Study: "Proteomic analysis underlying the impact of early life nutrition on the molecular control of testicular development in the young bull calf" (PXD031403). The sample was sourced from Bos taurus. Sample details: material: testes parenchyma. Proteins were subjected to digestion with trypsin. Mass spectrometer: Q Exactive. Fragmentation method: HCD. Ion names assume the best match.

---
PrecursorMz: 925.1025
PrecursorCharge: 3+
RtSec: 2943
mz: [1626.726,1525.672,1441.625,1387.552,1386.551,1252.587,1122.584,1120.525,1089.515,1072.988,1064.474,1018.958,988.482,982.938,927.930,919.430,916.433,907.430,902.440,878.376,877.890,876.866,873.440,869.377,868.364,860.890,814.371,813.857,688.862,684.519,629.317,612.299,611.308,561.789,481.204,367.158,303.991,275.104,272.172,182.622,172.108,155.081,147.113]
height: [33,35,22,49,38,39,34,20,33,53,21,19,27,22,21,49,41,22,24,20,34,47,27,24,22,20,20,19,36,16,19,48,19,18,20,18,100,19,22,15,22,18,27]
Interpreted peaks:
147.113	y1 +K
873.440	y8
988.482	y9 +D
1089.515	y10 +T
1252.587	y11 +Y
1525.672	y14 +GSE
1626.726	y15 +T
813.857	y15++
877.890	y16++ +Q
1072.988	y19++ +YQV
629.317	b6
869.377	y16-NH3++
982.938	y18-NH3++
1064.474	y19-NH3++
1120.525	y20-H2O++
611.308	b6-H2O
612.299	b6-NH3
902.440	b8-H2O
172.108	a2
919.430	precursor-NH3+++
Ranking:
#1 QATTNIYQVQTGSEYTDTSNHSSLK, 90%
Modifications: none | Chemical formula: C116H181N33O46 | Calculated monoisotopic mass: 2772.2838 Da | Protein's organism: Bos taurus | Precursor neutral mass: 2772.286 Da | Residues whose order the peaks leave open: Q1-I6, Y7-V9, G12-E14, T18-L24